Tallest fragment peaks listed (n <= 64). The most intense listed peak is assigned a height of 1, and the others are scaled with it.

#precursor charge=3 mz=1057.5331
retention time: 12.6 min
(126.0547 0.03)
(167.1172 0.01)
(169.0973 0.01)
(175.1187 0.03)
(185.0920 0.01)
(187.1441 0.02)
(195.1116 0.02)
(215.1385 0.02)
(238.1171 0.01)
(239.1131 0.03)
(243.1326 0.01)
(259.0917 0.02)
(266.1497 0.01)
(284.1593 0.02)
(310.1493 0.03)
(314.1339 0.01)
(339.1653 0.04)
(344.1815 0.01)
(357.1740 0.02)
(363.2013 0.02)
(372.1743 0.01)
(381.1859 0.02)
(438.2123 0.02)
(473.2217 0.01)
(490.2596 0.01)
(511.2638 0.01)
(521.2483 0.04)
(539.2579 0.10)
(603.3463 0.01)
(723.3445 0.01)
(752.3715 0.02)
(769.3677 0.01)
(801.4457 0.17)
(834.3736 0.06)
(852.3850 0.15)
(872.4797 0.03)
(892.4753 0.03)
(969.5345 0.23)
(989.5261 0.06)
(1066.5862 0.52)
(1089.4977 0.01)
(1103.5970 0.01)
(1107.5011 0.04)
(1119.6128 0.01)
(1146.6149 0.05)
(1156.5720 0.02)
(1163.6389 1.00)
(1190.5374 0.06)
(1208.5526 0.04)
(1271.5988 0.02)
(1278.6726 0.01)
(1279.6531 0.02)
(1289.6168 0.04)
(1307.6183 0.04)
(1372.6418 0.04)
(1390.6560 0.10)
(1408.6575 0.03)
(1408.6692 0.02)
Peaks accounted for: 175.12 [y1] | 195.11 [y3++] | 490.26 [y4] | 603.35 [y5] | 801.45 [y7] | 872.48 [y8] | 969.53 [y9] | 1066.59 [y10] | 1163.64 [y11] | 1278.67 [y12] | 239.11 [b2] | 310.15 [b3] | 381.19 [b4] | 438.21 [b5] | 539.26 [b6] | 723.34 [b8] | 852.39 [b9] | 1107.50 [b12] | 1208.55 [b13] | 1307.62 [b14] | 1408.67 [b15] | 344.18 [y6-NH3++] | 1146.61 [y11-NH3] | 521.25 [b6-H2O] | 834.37 [b9-H2O] | 1089.50 [b12-H2O] | 1190.54 [b13-H2O] | 1289.62 [b14-H2O] | 1390.66 [b15-H2O] | 752.37 [b16-H2O++] | 511.26 [a6] | 169.10 [int(PA)] | 185.09 [int(PS)] | 187.14 [int(TI-CO)] | 215.14 [int(TI)] | 243.13 [int(IE)] | 259.09 [int(EE)] | 266.15 [int(PPA)] | 314.13 [int(PSE)] | 357.17 [int(PSAT)] | 363.20 [int(PPPA)] | 372.17 [int(IEE)] | 473.22 [int(TIEE)]
Match: THAAGTPSEPSATVTIEELDPPPAPTLTVDR [near certain]
Modified residues: none; Calculated mass: 3169.5779 Da; Share of listed intensity explained: 90%; Bonds covered: 21 of 30; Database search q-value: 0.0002; Neutral mass: 3169.577 Da; Residues the ladder does not order: T1-H2, P7-S8, P10-A12, I16-L19, P25-T26, V29-D30

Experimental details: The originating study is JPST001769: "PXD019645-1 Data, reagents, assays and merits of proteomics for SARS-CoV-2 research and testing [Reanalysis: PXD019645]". The peptides result from digestion with trypsin. The instrument was Orbitrap Fusion Lumos.